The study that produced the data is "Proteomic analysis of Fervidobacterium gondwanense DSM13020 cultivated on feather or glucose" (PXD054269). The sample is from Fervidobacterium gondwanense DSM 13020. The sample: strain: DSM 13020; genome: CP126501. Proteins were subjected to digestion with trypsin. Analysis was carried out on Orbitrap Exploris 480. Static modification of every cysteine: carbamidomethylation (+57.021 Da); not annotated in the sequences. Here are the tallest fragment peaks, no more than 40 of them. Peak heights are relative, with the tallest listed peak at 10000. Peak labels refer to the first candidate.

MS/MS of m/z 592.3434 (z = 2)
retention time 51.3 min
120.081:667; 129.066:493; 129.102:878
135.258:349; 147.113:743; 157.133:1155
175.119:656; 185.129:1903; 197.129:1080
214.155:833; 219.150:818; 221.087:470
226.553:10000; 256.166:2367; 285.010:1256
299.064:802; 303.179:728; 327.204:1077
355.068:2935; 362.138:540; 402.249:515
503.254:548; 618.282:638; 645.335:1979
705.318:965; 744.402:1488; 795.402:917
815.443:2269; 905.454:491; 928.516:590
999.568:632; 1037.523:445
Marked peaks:
- y1 +R, 175.119
- y3 +NI, 402.249
- y6 +GAD, 645.335
- y7 +V, 744.402
- y8 +A, 815.443
- y9 +I, 928.516
- y10 +A, 999.568
- b2 +LA, 185.129
- b3 +A, 256.166
- a2, 157.133
- int. AAIA, 327.204
Potential peptides:
* LAAIAVGADNIR (prob. 99%)
Monoisotopic mass: 1182.6721 Da
Intensity explained: 35%
Cleavages seen: 7 of 11
Protein: Aspartate--tRNA ligase (aspS, A0A1M7SV08)
Location: 527-538
Neutral mass: 1182.672 Da
Stretches of unproven order: L1-A2, G7-D9, N10-I11